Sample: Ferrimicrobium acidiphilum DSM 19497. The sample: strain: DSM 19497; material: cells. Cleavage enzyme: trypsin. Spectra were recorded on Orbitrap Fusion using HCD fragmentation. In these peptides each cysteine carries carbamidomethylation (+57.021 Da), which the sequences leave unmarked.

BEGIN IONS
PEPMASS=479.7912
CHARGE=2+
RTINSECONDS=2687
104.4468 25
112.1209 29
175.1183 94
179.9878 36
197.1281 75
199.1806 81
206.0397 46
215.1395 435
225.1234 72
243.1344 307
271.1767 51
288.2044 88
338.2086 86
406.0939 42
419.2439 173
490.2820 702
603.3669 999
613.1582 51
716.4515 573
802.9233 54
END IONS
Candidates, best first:
* ELILAMLR 0.99
Molecular formula: C43H79N11O11S; Monoisotopic mass: 957.5681 Da; Explained intensity: 89%; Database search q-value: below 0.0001; Protein match: NAD-specific glutamate dehydrogenase (gdhB, A0A0D8FYP6); Protein's organism: Ferrimicrobium acidiphilum; Measured neutral mass: 957.568 Da; Order not fixed by the main ion series: E1-L2
Labelled peaks: 175.1183 -> y1 +R, 288.2044 -> y2 +L, 419.2439 -> y3 +M, 490.2820 -> y4 +A, 603.3669 -> y5 +L, 716.4515 -> y6 +I, 243.1344 -> b2 +EL, 271.1767 -> y2-NH3, 225.1234 -> b2-H2O, 338.2086 -> b3-H2O, 215.1395 -> a2